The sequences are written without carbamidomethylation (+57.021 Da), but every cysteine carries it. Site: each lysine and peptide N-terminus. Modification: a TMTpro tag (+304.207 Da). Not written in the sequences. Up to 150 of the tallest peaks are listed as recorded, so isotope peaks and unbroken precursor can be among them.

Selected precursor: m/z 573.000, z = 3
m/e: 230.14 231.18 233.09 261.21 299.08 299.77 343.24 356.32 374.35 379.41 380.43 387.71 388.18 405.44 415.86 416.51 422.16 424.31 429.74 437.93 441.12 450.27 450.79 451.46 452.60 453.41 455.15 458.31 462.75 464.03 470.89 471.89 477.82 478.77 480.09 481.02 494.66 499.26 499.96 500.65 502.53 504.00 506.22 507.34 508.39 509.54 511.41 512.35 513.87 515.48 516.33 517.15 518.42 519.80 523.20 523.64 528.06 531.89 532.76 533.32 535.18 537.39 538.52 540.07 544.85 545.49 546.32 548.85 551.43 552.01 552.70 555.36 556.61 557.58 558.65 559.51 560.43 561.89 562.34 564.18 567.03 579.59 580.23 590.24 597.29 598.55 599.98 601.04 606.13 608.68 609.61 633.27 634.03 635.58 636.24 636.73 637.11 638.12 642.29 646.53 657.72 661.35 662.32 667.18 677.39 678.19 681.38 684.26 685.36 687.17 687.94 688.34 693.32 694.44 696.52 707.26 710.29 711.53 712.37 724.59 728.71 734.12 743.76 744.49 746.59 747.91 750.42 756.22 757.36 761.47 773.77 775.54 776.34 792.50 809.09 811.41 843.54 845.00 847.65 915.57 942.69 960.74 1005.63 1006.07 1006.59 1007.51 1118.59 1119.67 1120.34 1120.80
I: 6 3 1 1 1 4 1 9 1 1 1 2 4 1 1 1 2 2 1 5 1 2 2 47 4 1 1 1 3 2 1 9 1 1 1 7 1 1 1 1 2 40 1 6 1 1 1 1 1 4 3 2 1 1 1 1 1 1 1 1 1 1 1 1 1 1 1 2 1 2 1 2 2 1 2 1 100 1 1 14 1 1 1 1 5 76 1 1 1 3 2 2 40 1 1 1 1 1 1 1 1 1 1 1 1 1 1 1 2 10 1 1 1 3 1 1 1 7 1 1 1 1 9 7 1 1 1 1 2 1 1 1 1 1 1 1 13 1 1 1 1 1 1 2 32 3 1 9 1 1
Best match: LYDFYLFK
Estimated confidence: 0.99
Chemical formula: C74[13C]14H127N11[15N]4O19; Monoisotopic mass: 1715.9784 Da; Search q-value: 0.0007; From protein: Transcriptional regulator QRICH1 (Qrich1, Q3UA37); Residues: 706-713; Organism: Mus musculus; Stretches of unproven order: L1-F4
Peak identities: 299.77 = y2++, 356.32 = y3++, 437.93 = y4++, 451.46 = y1, 452.60 = y1 M+1, 504.00 = b5++, 560.43 = b6++, 598.55 = y2, 634.03 = b7++, 694.44 = y3-NH3, 711.53 = y3, 712.37 = y3 M+1, 843.54 = b4, 1006.59 = b5, 1007.51 = b5 M+1, 1119.67 = b6

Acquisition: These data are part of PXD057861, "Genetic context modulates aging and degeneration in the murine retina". The origin of the sample is Mus musculus. Recorded for this sample: material: retina; mixed conditions: nine mouse strains at 4, 12 and 18 months, both sexes, plus pooled carrier channel. Protein cleavage by trypsin. Acquired on Orbitrap Eclipse with CID. Fragment tolerance: 0.5 m/z.